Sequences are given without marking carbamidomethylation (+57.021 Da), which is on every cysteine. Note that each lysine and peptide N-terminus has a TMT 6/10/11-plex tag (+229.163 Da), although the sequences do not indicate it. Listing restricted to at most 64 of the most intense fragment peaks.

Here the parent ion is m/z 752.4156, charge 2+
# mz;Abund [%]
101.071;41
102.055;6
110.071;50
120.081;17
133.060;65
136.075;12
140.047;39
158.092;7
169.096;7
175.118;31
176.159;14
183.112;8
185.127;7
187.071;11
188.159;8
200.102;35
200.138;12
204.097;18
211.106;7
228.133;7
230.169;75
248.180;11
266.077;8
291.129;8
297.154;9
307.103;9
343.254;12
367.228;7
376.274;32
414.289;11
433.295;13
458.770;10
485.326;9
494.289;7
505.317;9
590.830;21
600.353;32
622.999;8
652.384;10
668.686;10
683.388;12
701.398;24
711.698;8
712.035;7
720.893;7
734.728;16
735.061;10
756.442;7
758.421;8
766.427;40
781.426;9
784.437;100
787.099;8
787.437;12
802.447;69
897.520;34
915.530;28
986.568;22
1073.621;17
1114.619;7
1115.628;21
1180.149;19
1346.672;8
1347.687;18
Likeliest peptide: IAADTTLAQVSAN (confidence 99%)
PTMs: only the fixed ones; Calculated monoisotopic mass: 1502.8143 Da; Precursor error: +1.5 ppm; Matched intensity: 47%; Backbone bonds with an ion: 12 of 12; Measured neutral mass: 1502.817 Da
Peaks accounted for: 101.071: imm(Q), 133.060: y1, 187.071: y2-NH3, 204.097: y2, 230.169: tag ion, 291.129: y3, 343.254: b1, 414.289: b2, 485.326: b3, 600.353: b4, 683.388: b5-H2O, 701.398: b5, 784.437: b6-H2O, 802.447: b6, 897.520: b7-H2O, 915.530: b7, 986.568: b8, 1114.619: b9

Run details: The sample comes from Nematostella vectensis. Sample conditions: material: decellularized mesoglea (extracellular matrix). Digestion protease: trypsin. Instrument for these spectra: Q Exactive.